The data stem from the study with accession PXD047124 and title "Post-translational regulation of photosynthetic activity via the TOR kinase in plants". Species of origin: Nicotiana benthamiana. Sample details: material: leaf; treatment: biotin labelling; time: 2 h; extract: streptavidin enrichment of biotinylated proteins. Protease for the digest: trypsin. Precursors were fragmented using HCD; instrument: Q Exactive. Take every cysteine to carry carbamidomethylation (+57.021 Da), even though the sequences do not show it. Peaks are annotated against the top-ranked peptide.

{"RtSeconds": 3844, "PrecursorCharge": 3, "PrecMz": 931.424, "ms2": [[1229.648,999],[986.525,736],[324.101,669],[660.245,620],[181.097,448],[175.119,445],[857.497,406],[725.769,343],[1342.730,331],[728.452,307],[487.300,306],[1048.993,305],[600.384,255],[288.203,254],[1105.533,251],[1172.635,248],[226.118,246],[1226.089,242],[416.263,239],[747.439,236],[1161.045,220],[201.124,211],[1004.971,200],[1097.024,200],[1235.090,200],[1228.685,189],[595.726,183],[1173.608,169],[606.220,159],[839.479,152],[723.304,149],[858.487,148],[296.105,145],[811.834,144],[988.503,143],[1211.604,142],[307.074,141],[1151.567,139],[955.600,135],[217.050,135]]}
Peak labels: 175.119 y1 +R; 288.203 y2 +L; 416.263 y3 +Q; 487.300 y4 +A; 600.384 y5 +L; 728.452 y6 +Q; 986.525 y8 +EE; 1172.635 y10 +SV; 1229.648 y11 +G; 1342.730 y12 +I; 1048.993 y18 2+; 1105.533 y19 2+ +L; 1235.090 y21 2+ +MQ; 324.101 b2 +YC; 839.479 y7-H2O; 1004.971 y17-NH3 2+; 1097.024 y19-NH3 2+; 1161.045 y20-NH3 2+; 1226.089 y21-H2O 2+; 296.105 a2
Candidate sequences:
#1 YCMQLAQIQEM(+15.99)IGSVEEQLAQLR plus a calcium ion in place of two protons (+37.947 Da), site not determined [0.60]
#2 YCM(+15.99)QLAQIQEMIGSVEEQLAQLR with a calcium ion in place of two protons (+37.947 Da); the site is not settled [0.30]
Source protein: Keratin, type I cytoskeletal 14 (KRT14, P02533)
Residues: 366-388
Observed mass: 2791.250 Da